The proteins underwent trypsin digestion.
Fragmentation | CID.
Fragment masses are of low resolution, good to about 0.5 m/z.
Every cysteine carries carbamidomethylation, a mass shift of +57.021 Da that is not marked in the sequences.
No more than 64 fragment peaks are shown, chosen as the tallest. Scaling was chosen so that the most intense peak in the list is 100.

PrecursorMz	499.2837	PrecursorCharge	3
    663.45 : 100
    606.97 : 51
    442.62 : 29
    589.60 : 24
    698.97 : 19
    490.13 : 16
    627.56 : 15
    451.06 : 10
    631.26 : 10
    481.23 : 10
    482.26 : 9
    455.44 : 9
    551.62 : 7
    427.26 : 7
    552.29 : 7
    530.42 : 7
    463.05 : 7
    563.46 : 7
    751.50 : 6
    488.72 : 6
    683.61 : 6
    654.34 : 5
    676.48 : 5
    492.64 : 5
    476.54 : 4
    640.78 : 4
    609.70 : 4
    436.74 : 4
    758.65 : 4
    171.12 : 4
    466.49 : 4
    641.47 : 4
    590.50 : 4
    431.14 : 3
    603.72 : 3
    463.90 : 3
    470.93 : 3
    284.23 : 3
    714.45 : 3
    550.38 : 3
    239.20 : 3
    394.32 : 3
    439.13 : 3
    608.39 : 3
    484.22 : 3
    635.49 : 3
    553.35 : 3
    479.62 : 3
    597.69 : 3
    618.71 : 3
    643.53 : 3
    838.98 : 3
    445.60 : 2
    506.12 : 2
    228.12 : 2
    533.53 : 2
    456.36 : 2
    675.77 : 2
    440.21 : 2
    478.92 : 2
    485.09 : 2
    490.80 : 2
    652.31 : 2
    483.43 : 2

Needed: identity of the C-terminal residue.
That is arginine (R).

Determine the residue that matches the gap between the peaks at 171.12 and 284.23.
Between the peaks lies a gap of 113.11, matching leucine or isoleucine (L/I), for which the residue mass is 113.08.

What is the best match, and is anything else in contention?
{"VAISQLPTHGFAVR": 0.99}

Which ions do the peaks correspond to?
606.97 [y11++]; 663.45 [y12++]; 698.97 [y13++]; 171.12 [b2]; 284.23 [b3]; 481.23 [b5-H2O]; 442.62 [y8++ or y12+++]